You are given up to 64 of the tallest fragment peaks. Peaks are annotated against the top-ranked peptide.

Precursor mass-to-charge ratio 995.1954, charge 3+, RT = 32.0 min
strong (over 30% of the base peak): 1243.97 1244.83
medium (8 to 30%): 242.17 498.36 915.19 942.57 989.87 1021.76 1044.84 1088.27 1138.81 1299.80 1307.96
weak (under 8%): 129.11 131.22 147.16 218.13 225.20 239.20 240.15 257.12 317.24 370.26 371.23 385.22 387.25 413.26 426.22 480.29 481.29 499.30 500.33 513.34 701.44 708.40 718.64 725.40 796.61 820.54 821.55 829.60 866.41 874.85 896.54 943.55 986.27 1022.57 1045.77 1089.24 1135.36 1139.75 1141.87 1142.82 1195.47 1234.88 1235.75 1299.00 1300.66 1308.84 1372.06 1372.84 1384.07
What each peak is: 1243.97 (y26++) | 915.19 (y19-H2O++ or y28+++) | 498.36 (b4) | 1044.84 (y22++) | 1307.96 (y27++) | 1088.27 (y23++) | 242.17 (b2) | 942.57 (y10) | 1138.81 (y24++) | 1021.76 (b20++) | 129.11 (y1-H2O) | 480.29 (b4-H2O) | 1372.06 (y28++) | 943.55 (y10 isotope) | 370.26 (b3) | 1195.47 (y25++) | 317.24 (y3) | 701.44 (y7) | 896.54 (b8) | 1384.07 (b28++) | 147.16 (y1) | 371.23 (b3 isotope)
Sequences that fit:
1) LQKQPLTSPGSVSSSRDSSVPGSPSSIVAK (confidence 90%)
PTMs: none | Theoretical neutral mass: 2982.5622 Da | Share of listed intensity explained: 63% | Bonds covered: 12 of 29 | Source protein: Dematin (Dmtn, Q9WV69) | Species: Mus musculus | Observed mass: 2982.564 Da

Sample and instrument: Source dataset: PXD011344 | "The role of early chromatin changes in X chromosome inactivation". Biological source: Mus musculus. Sample details: strain: TX1072 female embryonic stem cell line or derived clone; material: embryonic stem cell nuclear extract; extract: anti-FLAG immunoprecipitation, on-bead digest. The protease used was trypsin. MS2 spectra: HCD, acquired on Orbitrap Fusion. MS2 resolution: low (0.5 m/z tolerance).